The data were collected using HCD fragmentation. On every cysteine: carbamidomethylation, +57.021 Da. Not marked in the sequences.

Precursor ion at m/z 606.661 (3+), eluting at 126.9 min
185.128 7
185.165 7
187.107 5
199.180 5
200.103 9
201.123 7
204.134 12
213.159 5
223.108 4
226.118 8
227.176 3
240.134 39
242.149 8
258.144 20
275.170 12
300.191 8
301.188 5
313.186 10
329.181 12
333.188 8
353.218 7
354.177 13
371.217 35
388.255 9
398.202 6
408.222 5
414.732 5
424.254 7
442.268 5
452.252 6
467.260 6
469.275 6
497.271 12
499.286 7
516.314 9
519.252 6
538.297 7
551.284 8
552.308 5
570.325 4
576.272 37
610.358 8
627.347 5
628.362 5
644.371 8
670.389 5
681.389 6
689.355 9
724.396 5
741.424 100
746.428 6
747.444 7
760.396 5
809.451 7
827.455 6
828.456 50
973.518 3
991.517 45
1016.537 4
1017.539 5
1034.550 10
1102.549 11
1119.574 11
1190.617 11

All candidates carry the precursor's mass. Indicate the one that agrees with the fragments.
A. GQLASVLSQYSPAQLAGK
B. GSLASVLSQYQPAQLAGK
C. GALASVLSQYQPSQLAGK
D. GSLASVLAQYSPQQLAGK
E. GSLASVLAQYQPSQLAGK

Answer: D (GSLASVLAQYSPQQLAGK). Counting the matched b and y ions gives 5 for A, 8 for B, 12 for C, 16 for D and 13 for E.

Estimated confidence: 0.99
Interpreted peaks:
ion	m/z
y2 +GK	204.134
y3 +A	275.170
y4 +L	388.255
y5 +Q	516.314
y6 +Q	644.371
y7 +P	741.424
y7^2	371.217
y8 +S	828.456
y8^2	414.732
y9 +Y	991.517
y10 +Q	1119.574
y11 +A	1190.617
b3 +GSL	258.144
b4 +A	329.181
b7 +SVL	628.362
b9 +AQ	827.455
y2-NH3	187.107
y5-NH3	499.286
y6-NH3	627.347
y7-NH3	724.396
y10-NH3	1102.549
y10-H2O^2	551.284
b3-H2O	240.134
b5-H2O	398.202
b6-H2O	497.271
b7-H2O	610.358
b8-H2O	681.389
b9-H2O	809.451
a4	301.188
LA internal	185.128
VL-CO internal	185.165
AQ internal	200.103
SL internal	201.123
VL internal	213.159
PQ internal	226.118
QL internal	242.149
SVL internal	300.191
LAQ internal	313.186
PQQ internal	354.177
PQQL internal	467.260
PQQLA internal	538.297